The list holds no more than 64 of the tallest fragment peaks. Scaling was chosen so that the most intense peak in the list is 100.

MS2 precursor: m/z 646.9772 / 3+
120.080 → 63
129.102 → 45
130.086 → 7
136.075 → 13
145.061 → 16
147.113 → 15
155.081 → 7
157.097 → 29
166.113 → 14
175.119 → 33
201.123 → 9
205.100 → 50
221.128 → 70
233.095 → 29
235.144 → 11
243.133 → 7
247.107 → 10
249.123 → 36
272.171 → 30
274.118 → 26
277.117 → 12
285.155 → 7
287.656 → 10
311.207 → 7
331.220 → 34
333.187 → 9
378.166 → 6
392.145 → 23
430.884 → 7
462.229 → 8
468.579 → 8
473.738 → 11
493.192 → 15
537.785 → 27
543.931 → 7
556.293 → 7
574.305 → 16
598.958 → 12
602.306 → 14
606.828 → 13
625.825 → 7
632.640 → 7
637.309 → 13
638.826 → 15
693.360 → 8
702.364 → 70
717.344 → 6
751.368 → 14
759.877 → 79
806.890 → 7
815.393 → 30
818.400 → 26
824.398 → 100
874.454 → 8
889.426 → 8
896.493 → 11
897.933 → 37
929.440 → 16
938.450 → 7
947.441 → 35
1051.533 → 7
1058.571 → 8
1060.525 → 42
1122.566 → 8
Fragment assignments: 175.119 y1 +R; 331.220 y2 +R; 166.113 y2++; 574.305 y4 +QD; 287.656 y4++; 473.738 y8++; 537.785 y9++ +K; 602.306 y10++ +E; 702.364 y12++ +IS; 759.877 y13++ +D; 824.398 y14++ +E; 897.933 y15++ +F; 598.958 y15+++; 145.061 b1 +(+43.01)-T; 556.293 y4-H2O; 929.440 y8-NH3; 637.309 y11-NH3++; 693.360 y12-H2O++; 751.368 y13-NH3++; 815.393 y14-H2O++; 889.426 y15-NH3++; 274.118 b2-H2O; 201.123 int. IS; 249.123 int. FE-CO; 277.117 int. FE; 392.145 int. FED; 120.080 immonium F
Likeliest peptide: (+43.01)-TFEDISEKGSLDQDRR 99%
Mods: carbamylation on the N-terminus
Elemental formula: C79H127N25O32
Explained intensity: 55%
Bonds covered: 10 of 15
Observed mass: 1937.910 Da

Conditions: The sample is from Homo sapiens. Experimental condition: clinical group: histologically normal; time: fetal; material: testis; extract: basic reversed-phase peptide fractionation; method: basic reversed-phase fractionation, LTQ Orbitrap Elite; fraction: 11. Proteolytic enzyme: trypsin. Fragmented by HCD.